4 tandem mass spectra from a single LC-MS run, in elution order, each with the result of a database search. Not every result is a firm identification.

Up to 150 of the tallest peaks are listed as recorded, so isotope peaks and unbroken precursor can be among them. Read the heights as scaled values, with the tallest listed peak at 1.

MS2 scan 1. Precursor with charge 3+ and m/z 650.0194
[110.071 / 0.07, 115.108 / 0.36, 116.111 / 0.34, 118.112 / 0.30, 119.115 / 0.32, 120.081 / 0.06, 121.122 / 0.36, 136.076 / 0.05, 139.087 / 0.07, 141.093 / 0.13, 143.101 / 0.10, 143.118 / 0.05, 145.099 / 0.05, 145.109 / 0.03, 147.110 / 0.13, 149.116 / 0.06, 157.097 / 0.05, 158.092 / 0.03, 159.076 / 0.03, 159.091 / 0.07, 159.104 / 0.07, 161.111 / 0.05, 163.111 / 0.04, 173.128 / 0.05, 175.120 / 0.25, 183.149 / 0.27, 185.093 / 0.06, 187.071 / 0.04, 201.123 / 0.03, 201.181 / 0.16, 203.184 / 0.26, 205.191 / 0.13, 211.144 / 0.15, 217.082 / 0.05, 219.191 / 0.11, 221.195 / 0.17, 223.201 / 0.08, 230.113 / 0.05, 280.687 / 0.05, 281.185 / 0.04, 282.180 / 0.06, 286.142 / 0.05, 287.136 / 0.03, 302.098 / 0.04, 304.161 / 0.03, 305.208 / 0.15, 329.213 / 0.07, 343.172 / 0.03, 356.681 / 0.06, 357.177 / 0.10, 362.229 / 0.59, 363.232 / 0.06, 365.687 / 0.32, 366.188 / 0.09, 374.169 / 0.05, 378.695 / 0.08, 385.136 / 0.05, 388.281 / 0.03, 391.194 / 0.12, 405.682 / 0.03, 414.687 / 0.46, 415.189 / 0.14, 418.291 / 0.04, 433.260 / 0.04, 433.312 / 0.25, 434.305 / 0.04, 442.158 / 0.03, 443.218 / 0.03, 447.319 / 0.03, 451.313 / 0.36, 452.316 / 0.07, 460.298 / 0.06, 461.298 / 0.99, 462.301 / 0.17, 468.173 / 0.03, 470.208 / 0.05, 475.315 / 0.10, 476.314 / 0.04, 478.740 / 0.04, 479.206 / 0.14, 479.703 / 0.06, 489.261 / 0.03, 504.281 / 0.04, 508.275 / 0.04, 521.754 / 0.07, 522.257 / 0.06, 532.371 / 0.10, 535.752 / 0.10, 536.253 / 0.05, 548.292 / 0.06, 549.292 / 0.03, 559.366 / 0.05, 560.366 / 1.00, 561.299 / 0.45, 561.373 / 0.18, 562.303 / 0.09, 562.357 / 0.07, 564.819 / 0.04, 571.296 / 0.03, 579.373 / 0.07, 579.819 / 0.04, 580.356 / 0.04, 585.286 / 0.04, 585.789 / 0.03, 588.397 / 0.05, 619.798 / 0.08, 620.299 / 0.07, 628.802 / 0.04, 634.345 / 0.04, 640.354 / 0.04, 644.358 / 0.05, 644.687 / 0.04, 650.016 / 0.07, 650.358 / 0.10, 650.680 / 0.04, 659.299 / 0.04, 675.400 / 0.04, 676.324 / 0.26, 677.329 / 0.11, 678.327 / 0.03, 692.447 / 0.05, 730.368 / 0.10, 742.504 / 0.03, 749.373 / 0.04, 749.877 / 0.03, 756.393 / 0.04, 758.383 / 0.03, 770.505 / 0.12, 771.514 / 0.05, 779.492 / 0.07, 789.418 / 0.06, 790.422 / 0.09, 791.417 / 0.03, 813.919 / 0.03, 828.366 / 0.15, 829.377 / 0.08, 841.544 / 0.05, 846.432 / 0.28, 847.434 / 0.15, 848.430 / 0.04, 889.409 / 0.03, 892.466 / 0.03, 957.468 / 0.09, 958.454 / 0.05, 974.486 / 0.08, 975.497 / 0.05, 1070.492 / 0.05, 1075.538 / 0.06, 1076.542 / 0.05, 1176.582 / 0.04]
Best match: (itraq8)-QLEDELVSLQK(itraq8) with a calcium ion in place of two protons (+37.947 Da); the site is not settled
ID confidence: tentative, 40%
Alternatives: anything else (tentative, 60%)
Matched peaks:
115.11: reporter
116.11: reporter
118.11: reporter
119.12: reporter
121.12: reporter
451.31: y_1
452.32: y_1 M+1
579.37: y_2
650.02: prec(3+)
675.40: b_3
692.45: y_3
758.38: y_10(2+)
779.49: y_4
828.37: b_4
1070.49: b_6

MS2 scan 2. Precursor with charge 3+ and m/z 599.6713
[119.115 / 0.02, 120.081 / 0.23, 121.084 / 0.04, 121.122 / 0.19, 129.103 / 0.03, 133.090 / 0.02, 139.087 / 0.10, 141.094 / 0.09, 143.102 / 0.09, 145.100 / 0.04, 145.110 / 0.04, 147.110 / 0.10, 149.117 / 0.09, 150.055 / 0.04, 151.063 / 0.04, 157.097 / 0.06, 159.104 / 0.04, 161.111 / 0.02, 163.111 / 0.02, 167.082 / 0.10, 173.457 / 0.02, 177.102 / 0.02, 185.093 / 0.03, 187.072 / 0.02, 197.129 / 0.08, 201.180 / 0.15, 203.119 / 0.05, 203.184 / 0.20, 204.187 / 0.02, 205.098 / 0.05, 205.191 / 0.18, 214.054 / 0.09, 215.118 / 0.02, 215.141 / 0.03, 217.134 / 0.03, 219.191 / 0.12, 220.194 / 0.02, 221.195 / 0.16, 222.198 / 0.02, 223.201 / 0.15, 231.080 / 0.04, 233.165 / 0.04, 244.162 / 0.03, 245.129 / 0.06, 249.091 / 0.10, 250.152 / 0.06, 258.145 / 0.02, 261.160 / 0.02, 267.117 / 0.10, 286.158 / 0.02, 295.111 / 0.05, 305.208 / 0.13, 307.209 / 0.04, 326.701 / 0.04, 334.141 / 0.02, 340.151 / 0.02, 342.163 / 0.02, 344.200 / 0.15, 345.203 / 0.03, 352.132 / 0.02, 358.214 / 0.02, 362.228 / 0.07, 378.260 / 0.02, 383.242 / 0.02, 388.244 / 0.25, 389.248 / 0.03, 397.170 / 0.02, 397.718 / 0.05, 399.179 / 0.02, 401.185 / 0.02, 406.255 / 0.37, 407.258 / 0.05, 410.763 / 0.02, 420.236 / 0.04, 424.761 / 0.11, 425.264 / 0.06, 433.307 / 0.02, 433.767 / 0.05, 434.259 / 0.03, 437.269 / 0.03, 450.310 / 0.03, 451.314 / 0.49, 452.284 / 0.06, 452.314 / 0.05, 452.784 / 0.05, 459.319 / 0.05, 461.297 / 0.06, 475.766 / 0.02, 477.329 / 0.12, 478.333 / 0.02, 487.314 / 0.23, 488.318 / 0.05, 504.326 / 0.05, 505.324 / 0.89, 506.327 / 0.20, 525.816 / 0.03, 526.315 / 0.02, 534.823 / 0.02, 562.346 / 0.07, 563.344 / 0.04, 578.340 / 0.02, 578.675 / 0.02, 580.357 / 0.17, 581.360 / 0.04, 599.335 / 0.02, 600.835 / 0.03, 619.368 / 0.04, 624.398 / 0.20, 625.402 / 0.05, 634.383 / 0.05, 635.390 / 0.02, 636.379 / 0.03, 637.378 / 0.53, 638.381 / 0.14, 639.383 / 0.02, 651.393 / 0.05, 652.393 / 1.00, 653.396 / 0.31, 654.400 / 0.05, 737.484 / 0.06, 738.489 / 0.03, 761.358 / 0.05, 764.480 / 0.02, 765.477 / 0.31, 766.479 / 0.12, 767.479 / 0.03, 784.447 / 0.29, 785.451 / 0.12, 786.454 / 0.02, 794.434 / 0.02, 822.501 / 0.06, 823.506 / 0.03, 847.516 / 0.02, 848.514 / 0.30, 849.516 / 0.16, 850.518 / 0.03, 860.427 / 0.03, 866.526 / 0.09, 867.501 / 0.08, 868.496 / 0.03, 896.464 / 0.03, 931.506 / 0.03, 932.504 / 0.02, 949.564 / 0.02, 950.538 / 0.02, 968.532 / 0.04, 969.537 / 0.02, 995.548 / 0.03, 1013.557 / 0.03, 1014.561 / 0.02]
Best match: (itraq8)-TVFLTM(ox)FGEK(itraq8)
ID confidence: firm, 99%
Alternatives: none found
Chemical formula: C69[13C]14H133N17[15N]2O22S | Theoretical neutral mass: 1796.0004 Da | Error: -4.6 ppm | Explained intensity: 61% | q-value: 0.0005
Matched peaks:
119.12: reporter
121.12: reporter
177.10: internal-FG-CO
187.07: internal-GE
205.10: internal-FG
231.08: internal-TM(ox)-H2O
233.17: internal-FL-CO
249.09: internal-TM(ox)
261.16: internal-FL
267.12: internal-M(ox)F-CO
295.11: internal-M(ox)F
352.13: internal-M(ox)FG
378.26: a_1
406.26: b_1
407.26: b_1 M+1
433.31: y_1-H2O
451.31: y_1
452.31: y_1 M+1
477.33: a_2
478.33: a_2 M+1
487.31: b_2-H2O
488.32: b_2-H2O M+1
505.32: b_2
506.33: b_2 M+1
562.35: y_2-H2O
563.34: y_2-H2O M+1
578.34: prec-CH4SO(3+)
578.68: prec-CH4SO(3+) M+1
580.36: y_2
581.36: y_2 M+1
619.37: y_3-H2O
624.40: a_3
625.40: a_3 M+1
634.38: b_3-H2O
635.39: b_3-H2O M+1
637.38: y_3
638.38: y_3 M+1
639.38: y_3 M+2
652.39: b_3
653.40: b_3 M+1
654.40: b_3 M+2
737.48: a_4
738.49: a_4 M+1
765.48: b_4
766.48: b_4 M+1
767.48: b_4 M+2
784.45: y_4
785.45: y_4 M+1
786.45: y_4 M+2
848.51: b_5-H2O
849.52: b_5-H2O M+1
850.52: b_5-H2O M+2
866.53: b_5
949.56: b_6-CH4SO
968.53: y_6-CH4SO
969.54: y_6-CH4SO M+1
995.55: b_6-H2O
1013.56: b_6
1014.56: b_6 M+1

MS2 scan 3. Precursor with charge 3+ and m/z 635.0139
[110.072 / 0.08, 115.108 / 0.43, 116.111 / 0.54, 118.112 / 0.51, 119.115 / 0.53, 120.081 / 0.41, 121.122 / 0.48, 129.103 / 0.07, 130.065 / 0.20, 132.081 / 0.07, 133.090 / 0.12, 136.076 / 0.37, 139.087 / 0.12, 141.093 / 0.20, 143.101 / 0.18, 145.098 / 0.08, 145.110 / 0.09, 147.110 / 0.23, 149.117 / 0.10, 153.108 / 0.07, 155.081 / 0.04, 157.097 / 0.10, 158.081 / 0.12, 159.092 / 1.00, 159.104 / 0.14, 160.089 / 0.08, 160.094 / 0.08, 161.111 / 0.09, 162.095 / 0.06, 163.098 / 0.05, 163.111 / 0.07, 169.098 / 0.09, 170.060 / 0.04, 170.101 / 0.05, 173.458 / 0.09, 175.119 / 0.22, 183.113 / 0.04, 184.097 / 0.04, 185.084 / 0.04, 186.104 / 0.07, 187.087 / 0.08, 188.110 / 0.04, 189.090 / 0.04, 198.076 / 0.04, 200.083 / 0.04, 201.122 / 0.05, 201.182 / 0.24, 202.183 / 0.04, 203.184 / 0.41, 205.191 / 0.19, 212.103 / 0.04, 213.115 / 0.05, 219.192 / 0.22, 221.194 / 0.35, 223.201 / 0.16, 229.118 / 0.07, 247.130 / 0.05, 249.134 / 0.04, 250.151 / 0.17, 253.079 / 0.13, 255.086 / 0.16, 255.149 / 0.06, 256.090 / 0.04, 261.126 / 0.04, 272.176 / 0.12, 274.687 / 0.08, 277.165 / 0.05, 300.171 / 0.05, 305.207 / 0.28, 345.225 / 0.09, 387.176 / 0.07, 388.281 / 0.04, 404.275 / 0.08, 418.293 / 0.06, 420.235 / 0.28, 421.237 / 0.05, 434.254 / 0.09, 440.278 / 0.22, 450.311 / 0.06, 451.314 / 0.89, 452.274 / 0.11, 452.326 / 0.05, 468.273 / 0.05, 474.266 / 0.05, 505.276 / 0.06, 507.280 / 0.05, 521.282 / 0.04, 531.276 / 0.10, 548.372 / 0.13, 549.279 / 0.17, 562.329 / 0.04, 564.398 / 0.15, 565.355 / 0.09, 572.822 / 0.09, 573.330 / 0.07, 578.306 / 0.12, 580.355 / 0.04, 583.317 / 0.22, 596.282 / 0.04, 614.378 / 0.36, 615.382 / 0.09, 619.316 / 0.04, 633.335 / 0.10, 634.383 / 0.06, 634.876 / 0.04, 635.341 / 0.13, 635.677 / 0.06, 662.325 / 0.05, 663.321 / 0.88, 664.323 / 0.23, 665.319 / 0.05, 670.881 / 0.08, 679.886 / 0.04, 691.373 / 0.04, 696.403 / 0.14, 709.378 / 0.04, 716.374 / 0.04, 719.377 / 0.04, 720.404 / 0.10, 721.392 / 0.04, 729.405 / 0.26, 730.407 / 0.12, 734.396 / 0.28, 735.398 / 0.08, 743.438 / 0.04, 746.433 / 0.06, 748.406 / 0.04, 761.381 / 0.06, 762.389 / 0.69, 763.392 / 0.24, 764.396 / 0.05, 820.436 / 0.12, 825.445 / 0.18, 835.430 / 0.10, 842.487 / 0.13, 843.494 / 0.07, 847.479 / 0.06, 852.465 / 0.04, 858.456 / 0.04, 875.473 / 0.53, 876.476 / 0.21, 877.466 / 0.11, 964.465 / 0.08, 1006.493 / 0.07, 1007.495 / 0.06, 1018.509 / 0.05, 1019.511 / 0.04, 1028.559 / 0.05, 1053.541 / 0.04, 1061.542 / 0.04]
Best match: (itraq8)-DENVLWLDYK(itraq8)
ID confidence: firm, 99%
Alternatives: none found
Chemical formula: C74[13C]14H135N19[15N]2O25 | Theoretical neutral mass: 1902.0348 Da | Error: -7.9 ppm | Explained intensity: 47% | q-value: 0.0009
Matched peaks:
115.11: reporter
116.11: reporter
118.11: reporter
119.12: reporter
121.12: reporter
136.08: immonium Y
159.09: immonium W
160.09: immonium W M+1
420.24: b_1
421.24: b_1 M+1
451.31: y_1
521.28: a_2
549.28: b_2
614.38: y_2
615.38: y_2 M+1
663.32: b_3
664.32: b_3 M+1
729.41: y_3
730.41: y_3 M+1
734.40: a_4
735.40: a_4 M+1
762.39: b_4
763.39: b_4 M+1
764.40: b_4 M+2
842.49: y_4
843.49: y_4 M+1
847.48: a_5
875.47: b_5
876.48: b_5 M+1
1028.56: y_5
1061.54: b_6

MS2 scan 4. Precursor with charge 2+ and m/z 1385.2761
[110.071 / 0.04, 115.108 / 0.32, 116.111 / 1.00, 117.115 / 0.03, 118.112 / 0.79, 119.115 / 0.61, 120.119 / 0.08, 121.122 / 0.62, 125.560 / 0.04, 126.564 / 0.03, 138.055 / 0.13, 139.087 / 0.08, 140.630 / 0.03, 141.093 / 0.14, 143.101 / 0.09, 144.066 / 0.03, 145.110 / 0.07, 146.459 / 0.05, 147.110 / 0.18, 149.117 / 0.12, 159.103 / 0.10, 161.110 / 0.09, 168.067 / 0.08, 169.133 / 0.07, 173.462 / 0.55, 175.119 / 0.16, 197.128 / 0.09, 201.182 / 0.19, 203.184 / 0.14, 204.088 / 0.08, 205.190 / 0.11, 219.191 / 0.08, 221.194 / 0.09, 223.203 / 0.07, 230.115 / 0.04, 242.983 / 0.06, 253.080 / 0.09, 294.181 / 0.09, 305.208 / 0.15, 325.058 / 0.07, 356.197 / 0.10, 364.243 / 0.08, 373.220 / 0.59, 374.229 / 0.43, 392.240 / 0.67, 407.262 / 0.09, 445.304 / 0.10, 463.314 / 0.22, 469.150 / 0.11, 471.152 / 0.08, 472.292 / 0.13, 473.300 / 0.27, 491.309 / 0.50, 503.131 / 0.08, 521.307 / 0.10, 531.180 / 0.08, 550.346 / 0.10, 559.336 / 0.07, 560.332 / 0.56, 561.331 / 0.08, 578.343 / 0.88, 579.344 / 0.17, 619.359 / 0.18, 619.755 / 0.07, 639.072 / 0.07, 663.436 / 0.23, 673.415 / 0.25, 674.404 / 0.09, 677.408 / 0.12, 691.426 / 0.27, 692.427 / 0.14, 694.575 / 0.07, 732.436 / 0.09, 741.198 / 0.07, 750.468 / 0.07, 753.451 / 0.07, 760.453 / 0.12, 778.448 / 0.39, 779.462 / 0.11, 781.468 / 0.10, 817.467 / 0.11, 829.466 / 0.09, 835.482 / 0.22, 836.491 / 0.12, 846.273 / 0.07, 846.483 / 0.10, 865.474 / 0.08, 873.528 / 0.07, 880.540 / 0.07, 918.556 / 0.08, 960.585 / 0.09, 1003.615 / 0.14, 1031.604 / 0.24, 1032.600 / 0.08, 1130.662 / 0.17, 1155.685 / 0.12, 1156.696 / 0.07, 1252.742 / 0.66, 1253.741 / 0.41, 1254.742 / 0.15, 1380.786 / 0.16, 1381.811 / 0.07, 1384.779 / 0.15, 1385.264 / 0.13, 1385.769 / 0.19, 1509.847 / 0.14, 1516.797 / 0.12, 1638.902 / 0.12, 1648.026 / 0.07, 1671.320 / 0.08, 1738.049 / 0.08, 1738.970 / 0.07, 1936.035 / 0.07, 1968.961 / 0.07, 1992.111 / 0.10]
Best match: (itraq8)-SVSISGPVVEEQPPVLNIFVPTR with an M+1 precursor
ID confidence: firm, 99%
Alternatives: none found
Chemical formula: C119[13C]7H206N31[15N]O37 | Theoretical neutral mass: 2767.5427 Da | Explained intensity: 68% | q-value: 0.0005
Matched peaks:
115.11: reporter
116.11: reporter
117.12: reporter
118.11: reporter
119.12: reporter
120.12: reporter
121.12: reporter
169.13: internal-PV-CO
175.12: y_1
197.13: internal-PV
294.18: internal-PPV
356.20: y_3-NH3
364.24: a_1
373.22: y_3
392.24: b_1
407.26: internal-PPVL
463.31: a_2
472.29: y_4
473.30: b_2-H2O
491.31: b_2
521.31: internal-PPVLN
550.35: a_3
560.33: b_3-H2O
561.33: b_3-H2O M+1
578.34: b_3
579.34: b_3 M+1
619.36: y_5
663.44: a_4
673.42: b_4-H2O
691.43: b_4
692.43: b_4 M+1
732.44: y_6
750.47: a_5
760.45: b_5-H2O
778.45: b_5
817.47: b_6-H2O
829.47: y_7-NH3
835.48: b_6
836.49: b_6 M+1
846.48: y_7
1031.60: b_8
1032.60: b_8 M+1
1130.66: b_9
1155.69: y_10
1156.70: y_10 M+1
1252.74: y_11
1253.74: y_11 M+1
1254.74: y_11 M+2
1380.79: y_12
1384.78: prec(2+)
1509.85: y_13
1516.80: b_12
1638.90: y_14

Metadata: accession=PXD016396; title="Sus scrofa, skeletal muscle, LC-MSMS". The origin of the sample is Sus scrofa domesticus. The sample: run type: fraction series; strain: Duroc x Landrace x Large White crossbred; material: longissimus dorsi skeletal muscle; multiplexed diets: control (1.31% lysine), lysine deficiency (0.83% lysine), lysine rescue, pooled reference; fraction: 10. Peptides were generated by digestion with trypsin. Tandem mass spectra were obtained on Orbitrap Fusion by means of HCD fragmentation.